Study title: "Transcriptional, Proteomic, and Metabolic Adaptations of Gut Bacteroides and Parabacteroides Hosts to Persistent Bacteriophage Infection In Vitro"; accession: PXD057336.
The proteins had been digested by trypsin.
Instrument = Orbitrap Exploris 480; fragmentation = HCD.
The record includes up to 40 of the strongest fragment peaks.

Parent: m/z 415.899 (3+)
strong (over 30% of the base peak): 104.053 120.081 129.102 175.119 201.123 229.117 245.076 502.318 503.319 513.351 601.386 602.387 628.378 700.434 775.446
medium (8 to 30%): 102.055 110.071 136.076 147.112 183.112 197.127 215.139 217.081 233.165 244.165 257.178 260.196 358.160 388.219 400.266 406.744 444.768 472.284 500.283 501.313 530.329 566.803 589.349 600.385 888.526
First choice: IDELFDLRPK
Confidence: high, 99%
PTMs: none; Molecular formula: C57H92N14O17; Theoretical neutral mass: 1244.6765 Da; Explained intensity: 58%; Backbone bonds with an ion: 9 of 9
Fragment matches: imm(E) = 102.055, imm(F) = 120.081, y1-H2O = 129.102, y1 = 147.112, a2 = 201.123, DE-CO internal = 217.081, b2 = 229.117, y2 = 244.165, DE internal = 245.076, y4++ = 257.178, b3 = 358.160, y3 = 400.266, y7++ = 444.768, y8-H2O++ = 500.283, y4 = 513.351, y9++ = 566.803, y5 = 628.378, y6 = 775.446, y7 = 888.526